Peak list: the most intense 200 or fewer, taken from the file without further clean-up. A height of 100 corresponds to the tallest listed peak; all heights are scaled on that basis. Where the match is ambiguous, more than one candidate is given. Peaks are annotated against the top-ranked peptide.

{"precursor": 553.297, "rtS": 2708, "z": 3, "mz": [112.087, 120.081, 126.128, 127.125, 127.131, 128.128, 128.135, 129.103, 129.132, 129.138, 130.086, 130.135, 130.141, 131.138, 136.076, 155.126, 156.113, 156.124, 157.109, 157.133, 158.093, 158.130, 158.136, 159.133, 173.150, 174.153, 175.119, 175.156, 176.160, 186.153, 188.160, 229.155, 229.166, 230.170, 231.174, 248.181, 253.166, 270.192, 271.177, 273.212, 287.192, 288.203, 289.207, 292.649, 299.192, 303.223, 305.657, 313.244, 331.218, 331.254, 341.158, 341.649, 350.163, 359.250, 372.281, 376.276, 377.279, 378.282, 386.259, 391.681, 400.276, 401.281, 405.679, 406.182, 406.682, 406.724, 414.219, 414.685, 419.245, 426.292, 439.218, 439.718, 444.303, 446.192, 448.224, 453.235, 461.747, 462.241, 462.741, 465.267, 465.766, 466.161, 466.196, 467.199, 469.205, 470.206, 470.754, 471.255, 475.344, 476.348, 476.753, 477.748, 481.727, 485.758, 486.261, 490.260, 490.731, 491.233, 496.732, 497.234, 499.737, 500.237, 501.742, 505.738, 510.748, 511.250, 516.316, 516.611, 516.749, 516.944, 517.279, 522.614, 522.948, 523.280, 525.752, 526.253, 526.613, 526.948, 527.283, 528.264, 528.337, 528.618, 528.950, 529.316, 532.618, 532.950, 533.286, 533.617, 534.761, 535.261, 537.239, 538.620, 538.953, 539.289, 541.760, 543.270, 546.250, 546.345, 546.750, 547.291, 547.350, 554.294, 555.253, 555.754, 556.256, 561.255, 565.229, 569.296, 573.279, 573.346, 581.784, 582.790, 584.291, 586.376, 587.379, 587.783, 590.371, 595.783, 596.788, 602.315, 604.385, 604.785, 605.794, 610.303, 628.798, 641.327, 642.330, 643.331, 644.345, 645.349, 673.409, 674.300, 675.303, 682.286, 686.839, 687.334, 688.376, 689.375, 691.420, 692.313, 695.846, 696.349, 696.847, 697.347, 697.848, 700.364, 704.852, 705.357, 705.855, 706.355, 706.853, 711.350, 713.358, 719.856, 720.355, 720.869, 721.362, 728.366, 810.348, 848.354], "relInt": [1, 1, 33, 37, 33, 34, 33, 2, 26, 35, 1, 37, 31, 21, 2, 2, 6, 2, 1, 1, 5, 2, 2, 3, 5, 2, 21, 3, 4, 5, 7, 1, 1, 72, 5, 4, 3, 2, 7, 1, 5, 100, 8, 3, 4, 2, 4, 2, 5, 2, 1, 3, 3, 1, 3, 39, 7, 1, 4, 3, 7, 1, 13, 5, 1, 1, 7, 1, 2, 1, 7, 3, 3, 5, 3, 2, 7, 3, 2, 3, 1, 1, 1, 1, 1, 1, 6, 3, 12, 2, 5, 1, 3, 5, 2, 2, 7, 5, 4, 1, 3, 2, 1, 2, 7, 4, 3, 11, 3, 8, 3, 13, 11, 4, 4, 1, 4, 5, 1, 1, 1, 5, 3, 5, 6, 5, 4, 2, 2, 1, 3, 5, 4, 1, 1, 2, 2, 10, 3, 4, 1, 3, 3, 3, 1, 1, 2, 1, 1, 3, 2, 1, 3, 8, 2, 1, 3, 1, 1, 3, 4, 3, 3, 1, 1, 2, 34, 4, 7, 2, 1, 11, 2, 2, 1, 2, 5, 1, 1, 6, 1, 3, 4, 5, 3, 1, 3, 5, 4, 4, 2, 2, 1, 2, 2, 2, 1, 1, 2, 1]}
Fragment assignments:
376.276: y1+
475.344: y2+
642.330: y3+
485.758: y6++
543.270: y7++
331.218: b1+
444.303: b2+
573.346: b3+
688.376: b4+
359.250: y1-NH3+
711.350: y4-H2O+
476.753: y6-H2O++
534.761: y7-NH3++
426.292: b2-H2O+
303.223: a1+
547.291: prec-H2O+++
230.170: whole tag
126.128: tag reporter
127.125: tag reporter
127.131: tag reporter
128.128: tag reporter
128.135: tag reporter
129.132: tag reporter
129.138: tag reporter
130.135: tag reporter
130.141: tag reporter
131.138: tag reporter
231.174: whole tag 13C
377.279: y1+ 13C
378.282: y1+ 13C2
476.348: y2+ 13C
486.261: y6++ 13C
535.261: y7-NH3++ 13C
643.331: y3+ 13C
689.375: b4+ 13C
Sequence: (+229.16)-TLEDQLSEVK(+229.16) with a calcium ion in place of two protons (+37.947 Da) (unlocalised) [probable]
From protein: Myosin-4 (Myh4, Q5SX39); Precursor neutral mass: 1656.869 Da

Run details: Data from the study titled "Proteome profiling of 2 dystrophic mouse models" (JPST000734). This one is from Mus musculus. Recorded for this sample: strain: C57BL/6 background; material: tibialis anterior muscle; health: mixed: healthy and Duchenne muscular dystrophy models; time: 80 weeks of age; multiplexed genotypes: wild type, mdx, mdx52 (3 mice each); fraction: IEF fraction 24. The digestion used trypsin. MS2 spectra: HCD, acquired on Q Exactive.